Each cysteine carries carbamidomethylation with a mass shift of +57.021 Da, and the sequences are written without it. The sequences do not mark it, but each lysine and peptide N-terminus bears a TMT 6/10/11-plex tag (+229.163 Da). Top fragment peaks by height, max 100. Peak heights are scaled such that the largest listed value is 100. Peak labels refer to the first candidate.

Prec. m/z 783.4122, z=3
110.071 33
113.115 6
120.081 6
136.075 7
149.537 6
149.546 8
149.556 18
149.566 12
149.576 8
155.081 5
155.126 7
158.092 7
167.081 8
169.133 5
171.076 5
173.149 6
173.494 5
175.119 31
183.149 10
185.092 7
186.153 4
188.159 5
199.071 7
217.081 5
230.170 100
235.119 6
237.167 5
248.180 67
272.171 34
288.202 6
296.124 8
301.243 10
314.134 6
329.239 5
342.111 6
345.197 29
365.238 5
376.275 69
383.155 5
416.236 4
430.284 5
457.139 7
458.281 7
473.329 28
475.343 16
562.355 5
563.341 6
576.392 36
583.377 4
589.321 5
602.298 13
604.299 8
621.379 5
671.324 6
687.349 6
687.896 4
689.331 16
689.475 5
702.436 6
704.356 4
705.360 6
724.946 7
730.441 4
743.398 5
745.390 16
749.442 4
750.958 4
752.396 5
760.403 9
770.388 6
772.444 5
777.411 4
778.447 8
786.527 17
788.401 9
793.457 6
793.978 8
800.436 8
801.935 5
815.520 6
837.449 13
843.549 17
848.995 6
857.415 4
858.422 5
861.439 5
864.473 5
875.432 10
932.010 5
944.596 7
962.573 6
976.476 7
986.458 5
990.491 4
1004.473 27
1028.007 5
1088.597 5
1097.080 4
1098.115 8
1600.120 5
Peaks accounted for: 376.275 is y1 +K, 475.343 is y2 +V, 576.392 is y3 +T, 689.475 is y4 +I, 786.527 is y5 +P, 843.549 is y6 +G, 944.596 is y7 +T, 345.197 is b1 +N(+0.98), 416.236 is b2 +A, 602.298 is b4 +AD, 689.331 is b5 +S, 788.401 is b6 +V, 875.432 is b7 +S, 1004.473 is b8 +E, 671.324 is b5-H2O, 770.388 is b6-H2O, 857.415 is b7-H2O, 986.458 is b8-H2O, 760.403 is a6, 976.476 is a8, 777.411 is p-H2O^3, 296.124 is int. SEP-H2O, 314.134 is int. SEP, 230.170 is tag ion, 858.422 is b7-H2O M+1
Possible sequences:
1) N(+0.98)AADSVSEPSESTGPITVK, probability 99%
Chemical formula: C94[13C]8H168N22[15N]2O38; Theoretical neutral mass: 2347.2160 Da; Share of listed intensity explained: 41%; Bond coverage: 14 of 18

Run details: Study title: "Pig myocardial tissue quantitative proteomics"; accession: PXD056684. Source species: Sus scrofa domesticus. Sample details: strain: Large White; material: myocardial tissue. Cleavage enzyme: trypsin. The mass spectrometer used was Orbitrap Fusion, with HCD as the fragmentation method.